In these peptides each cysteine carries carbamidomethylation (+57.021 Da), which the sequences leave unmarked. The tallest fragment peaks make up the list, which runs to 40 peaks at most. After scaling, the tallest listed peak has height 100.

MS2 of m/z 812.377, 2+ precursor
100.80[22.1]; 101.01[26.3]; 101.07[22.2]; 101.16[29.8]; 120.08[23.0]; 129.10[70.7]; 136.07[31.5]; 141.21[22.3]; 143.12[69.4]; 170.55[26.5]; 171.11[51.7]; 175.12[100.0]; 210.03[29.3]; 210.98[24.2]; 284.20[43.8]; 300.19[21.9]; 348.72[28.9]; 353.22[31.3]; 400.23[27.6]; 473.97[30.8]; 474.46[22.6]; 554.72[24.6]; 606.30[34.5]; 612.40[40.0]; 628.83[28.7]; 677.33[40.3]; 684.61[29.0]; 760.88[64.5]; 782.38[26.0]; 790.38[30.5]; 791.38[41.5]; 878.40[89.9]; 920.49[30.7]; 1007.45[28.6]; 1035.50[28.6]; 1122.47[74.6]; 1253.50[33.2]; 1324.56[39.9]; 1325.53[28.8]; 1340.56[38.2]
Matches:
1. GILAM(ox)DESNATCGLR (prob. 99%)
Share of listed intensity explained: 41%; Cleavages seen: 9 of 14; Source protein: Fructose-bisphosphate aldolase (AXG93_4542s1060, A0A176W271); Location: 68-82; Organism: Marchantia polymorpha; Residues the ladder does not order: G1-I2, A4-M5, T11-L14
Marked peaks: y_1 175.12; y_5 606.30; y_6 677.33; y_7 791.38; y_8 878.40; y_9 1007.45; y_10 1122.47; y_12 1340.56; b_2 171.11; b_3 284.20; a_2 143.12

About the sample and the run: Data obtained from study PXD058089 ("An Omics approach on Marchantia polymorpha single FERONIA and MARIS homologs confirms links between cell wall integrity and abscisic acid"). The sample analysed here came from Marchantia polymorpha. Experimental condition: run type: fraction series; material: thallus with rhizoids; pooled conditions: Tak-1, Tak-2, Mpfer-1, Mpmri-1; extract: strong cation exchange fractionation; fraction: SCX fraction 6. Proteolytic enzyme: trypsin. Note that the data were acquired on Q Exactive Plus with HCD fragmentation.